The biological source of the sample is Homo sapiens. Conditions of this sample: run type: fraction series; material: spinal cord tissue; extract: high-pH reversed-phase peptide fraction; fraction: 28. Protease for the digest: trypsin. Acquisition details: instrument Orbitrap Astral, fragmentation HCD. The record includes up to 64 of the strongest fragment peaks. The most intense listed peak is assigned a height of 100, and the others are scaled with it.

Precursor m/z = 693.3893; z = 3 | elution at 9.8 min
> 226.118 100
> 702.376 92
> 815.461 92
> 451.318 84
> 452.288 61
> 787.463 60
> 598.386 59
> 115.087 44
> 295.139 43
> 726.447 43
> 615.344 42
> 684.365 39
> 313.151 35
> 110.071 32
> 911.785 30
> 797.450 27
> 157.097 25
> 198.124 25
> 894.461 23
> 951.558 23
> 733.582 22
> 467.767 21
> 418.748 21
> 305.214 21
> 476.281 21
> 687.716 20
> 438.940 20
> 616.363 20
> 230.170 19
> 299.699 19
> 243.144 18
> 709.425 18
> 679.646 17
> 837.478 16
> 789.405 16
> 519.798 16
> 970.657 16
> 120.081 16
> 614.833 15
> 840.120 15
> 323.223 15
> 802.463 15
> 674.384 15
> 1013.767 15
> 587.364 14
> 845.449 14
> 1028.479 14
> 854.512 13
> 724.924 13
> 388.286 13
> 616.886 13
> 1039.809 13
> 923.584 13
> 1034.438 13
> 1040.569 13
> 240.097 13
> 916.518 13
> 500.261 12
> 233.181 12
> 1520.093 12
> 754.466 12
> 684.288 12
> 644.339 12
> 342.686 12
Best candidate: [TMTpro]-FYSLPQSPQQFK[TMTpro]
How sure: 99%
Theoretical neutral mass: 2077.1494 Da | Mass error: -1.6 ppm | Matched intensity: 62% | Precursor neutral mass: 2077.146 Da
Identified fragments: 451.32 [y1], 598.39 [y2], 299.70 [y2²⁺], 726.45 [y3], 854.51 [y4], 951.56 [y5], 476.28 [y5²⁺], 519.80 [y6²⁺], 452.29 [b1], 615.34 [b2], 702.38 [b3], 815.46 [b4], 1040.57 [b6], 709.43 [y3-NH3], 837.48 [y4-NH3], 467.77 [y5-NH3²⁺], 684.37 [b3-H2O], 797.45 [b4-H2O], 674.38 [a3], 787.46 [a4], 687.72 [parent-NH3³⁺], 198.12 [int(PQ-CO)], 226.12 [int(PQ)], 295.14 [int(PQS-H2O)], 313.15 [int(PQS)], 120.08 [imm F], 305.21 [whole tag]